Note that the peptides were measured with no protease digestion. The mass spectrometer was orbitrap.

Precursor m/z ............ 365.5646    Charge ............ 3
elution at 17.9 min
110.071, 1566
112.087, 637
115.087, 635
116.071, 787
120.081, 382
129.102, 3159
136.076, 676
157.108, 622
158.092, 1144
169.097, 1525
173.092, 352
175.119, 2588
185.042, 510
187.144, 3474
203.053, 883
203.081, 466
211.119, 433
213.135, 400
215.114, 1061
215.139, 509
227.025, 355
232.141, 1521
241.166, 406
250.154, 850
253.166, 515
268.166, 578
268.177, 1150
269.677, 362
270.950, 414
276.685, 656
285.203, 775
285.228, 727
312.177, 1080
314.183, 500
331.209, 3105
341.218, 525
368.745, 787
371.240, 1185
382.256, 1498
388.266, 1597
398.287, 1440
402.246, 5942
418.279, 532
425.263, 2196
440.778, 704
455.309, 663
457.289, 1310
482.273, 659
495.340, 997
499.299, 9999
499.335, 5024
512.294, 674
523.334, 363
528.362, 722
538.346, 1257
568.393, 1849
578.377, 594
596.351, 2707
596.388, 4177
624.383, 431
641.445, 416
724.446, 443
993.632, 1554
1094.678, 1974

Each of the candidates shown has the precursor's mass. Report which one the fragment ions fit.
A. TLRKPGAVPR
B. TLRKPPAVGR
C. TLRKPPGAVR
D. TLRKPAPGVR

Option B: TLRKPPAVGR. Matched fragment ions of the b and y series: 11 for A, 14 for B, 12 for C and 12 for D.

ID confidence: 0.99
Labelled peaks: 499.299 -> y5, 402.246 -> y4, 499.335 -> b4, 596.388 -> b5, 187.144 -> a2, 331.209 -> y3, 596.351 -> y6, 175.119 -> y1, 1094.678 -> precursor, 568.393 -> a5, 993.632 -> y9, 169.097 -> int(PA), 232.141 -> y2, 382.256 -> int(RKP), 398.287 -> int(LRK), 371.240 -> b3, 158.092 -> y1-NH3, 215.114 -> y2-NH3, 495.340 -> int(LRKP), 250.154 -> y5++, 285.203 -> int(RK), 440.778 -> y8++, 482.273 -> y5-NH3, 112.087 -> immonium R-NH3, 157.108 -> y1-H2O, 578.377 -> b5-H2O, 268.166 -> int(PAV), 215.139 -> b2, 314.183 -> y3-NH3, 724.446 -> y7, 241.166 -> b4-H2O++